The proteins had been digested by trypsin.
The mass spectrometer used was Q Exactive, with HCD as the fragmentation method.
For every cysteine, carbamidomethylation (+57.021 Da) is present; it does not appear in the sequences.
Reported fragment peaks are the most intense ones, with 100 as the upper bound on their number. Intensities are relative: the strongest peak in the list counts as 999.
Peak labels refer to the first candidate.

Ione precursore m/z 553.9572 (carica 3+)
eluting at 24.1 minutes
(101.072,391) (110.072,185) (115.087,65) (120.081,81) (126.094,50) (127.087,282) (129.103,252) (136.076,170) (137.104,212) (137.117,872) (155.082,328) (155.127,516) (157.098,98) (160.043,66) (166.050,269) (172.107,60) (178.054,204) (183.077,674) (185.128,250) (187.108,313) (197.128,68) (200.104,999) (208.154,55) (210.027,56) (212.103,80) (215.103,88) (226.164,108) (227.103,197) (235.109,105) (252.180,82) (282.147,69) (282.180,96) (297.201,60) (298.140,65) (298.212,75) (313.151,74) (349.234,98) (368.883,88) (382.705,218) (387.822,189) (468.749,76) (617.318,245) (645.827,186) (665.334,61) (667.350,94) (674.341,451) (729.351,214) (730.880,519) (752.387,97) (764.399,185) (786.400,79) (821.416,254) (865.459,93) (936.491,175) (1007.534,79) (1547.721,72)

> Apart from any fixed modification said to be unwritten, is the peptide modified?
Yes, it is modified: a heavy SILAC label on K10 and a heavy SILAC label on K17.

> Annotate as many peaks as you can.
200.104: b2, 137.117: y1-18, 183.077: b2-17, 730.880: y15(2+), 155.127: y1, 674.341: y14(2+), 101.072: imm(Q), 155.082: int(GP), 127.087: int(GP-28), 617.318: y12(2+), 729.351: y7, 227.103: int(PE), 645.827: y13(2+), 936.491: y9, 226.164: y2, 865.459: y8, 212.103: int(GGP), 786.400: y16-17(2+), 1007.534: y10, 468.749: y9(2+), 313.151: y6-17(2+), 298.140: int(PEA), 665.334: y14-18(2+), 172.107: a2, 297.201: y3, 208.154: y2-18

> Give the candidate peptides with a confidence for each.
AQLGGPEAAK[Label:13C(6)15N(2)]SDETAAK[Label:13C(6)15N(2)]
P(correct): 99%
Runners-up: none